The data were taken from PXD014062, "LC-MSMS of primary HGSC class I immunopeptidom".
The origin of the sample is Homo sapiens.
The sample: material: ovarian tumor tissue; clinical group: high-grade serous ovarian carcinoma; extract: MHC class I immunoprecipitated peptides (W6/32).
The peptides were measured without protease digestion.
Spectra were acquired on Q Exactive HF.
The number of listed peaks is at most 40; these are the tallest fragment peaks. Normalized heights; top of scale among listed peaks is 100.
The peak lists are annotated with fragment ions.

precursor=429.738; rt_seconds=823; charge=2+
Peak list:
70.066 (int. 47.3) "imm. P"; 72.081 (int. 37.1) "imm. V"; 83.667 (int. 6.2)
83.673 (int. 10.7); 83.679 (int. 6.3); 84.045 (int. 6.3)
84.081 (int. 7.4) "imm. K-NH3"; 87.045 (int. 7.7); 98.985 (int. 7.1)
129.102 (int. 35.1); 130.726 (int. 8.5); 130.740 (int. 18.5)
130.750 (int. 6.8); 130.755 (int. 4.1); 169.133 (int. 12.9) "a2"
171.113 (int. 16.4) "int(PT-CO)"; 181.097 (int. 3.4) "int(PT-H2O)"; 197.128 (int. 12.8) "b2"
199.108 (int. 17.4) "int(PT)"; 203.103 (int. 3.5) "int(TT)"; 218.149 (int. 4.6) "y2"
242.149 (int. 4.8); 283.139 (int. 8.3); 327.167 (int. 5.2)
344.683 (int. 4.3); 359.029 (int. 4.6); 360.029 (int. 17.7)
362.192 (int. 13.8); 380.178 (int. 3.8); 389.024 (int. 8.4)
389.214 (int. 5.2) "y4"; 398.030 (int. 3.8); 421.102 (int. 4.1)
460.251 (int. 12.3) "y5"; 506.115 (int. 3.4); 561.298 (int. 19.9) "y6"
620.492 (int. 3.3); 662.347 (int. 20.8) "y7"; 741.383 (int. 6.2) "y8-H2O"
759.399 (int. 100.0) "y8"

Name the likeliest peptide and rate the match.
VPTTAGNKA
Conf.: 99%

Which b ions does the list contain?
b2.

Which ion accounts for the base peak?
m/z 759.399 corresponds to y8, i.e. the last 8 residues (PTTAGNKA), charge 1+.